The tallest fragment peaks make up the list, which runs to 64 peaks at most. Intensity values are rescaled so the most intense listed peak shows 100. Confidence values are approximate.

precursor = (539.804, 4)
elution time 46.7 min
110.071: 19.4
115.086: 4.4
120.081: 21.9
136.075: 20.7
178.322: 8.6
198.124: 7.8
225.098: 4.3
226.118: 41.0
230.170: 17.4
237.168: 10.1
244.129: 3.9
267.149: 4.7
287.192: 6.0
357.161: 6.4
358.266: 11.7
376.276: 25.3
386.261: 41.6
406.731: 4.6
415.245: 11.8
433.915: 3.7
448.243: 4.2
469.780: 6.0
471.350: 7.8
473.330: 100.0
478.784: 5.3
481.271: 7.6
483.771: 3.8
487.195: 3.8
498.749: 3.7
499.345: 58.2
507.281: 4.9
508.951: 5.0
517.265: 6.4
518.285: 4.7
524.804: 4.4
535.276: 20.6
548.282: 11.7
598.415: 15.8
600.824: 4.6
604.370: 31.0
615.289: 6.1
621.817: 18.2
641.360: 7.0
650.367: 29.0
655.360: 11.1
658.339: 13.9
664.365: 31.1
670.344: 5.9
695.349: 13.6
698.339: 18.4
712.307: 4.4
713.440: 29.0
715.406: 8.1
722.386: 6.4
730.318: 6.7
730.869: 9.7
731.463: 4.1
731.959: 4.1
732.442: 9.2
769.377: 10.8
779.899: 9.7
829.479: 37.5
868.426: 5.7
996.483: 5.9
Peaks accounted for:
* 473.330 = y2+
* 226.118 = int. PQ
* 829.479 = y5+
* 664.365 = b10++
* 604.370 = y3+
* 376.276 = y1+
* 120.081 = imm(F)
* 110.071 = imm(H)
* 230.170 = intact tag
* 658.339 = y9++
* 415.245 = y5++
* 358.266 = y1-H2O+
* 655.360 = b10-H2O++
* 237.168 = y2++
* 715.406 = y4-NH3+
* 198.124 = int. PQ-CO
* 357.161 = int. PQM
* 469.780 = b7-H2O++
* 478.784 = b7++
* 518.285 = b12+++
* 406.731 = y5-NH3++
* 600.824 = y8++
* 225.098 = int. SH
* 487.195 = int. DFSH
* 483.771 = y6++
Rank 1: GVIVDK(tmt)DFSHPQMPK(tmt) (near certain)
PTMs: a TMT 6/10/11-plex tag on K6 and a TMT 6/10/11-plex tag on K15
Elemental formula: C92[13C]8H160N22[15N]2O26S
Monoisotopic mass: 2155.1865 Da
Intensity explained: 50%
Cleavages seen: 7 of 14
Protein: T-complex protein 1 subunit epsilon (CCT5, P48643)
Neutral mass: 2155.187 Da
Order not fixed by the main ion series: G1-K6, F8-S9, P11-Q12

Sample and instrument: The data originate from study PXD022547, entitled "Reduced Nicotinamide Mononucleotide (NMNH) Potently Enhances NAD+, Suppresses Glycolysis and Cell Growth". The sample originates from Homo sapiens. The study tests whether reduced nicotinamide mononucleotide (NMNH) raises NAD+ and NADH more strongly than NMN and how it affects glycolysis, the TCA cycle and cell growth. Proteomics of human cultured cells treated with NMNH or control used TMT sixplex labelling, so each run holds a mix of conditions, apparently split into HPLC fractions. Sample details: material: cultured cells. The peptides come from proteins digested with trypsin. Which instrument and fragmentation? Orbitrap Fusion Lumos and HCD.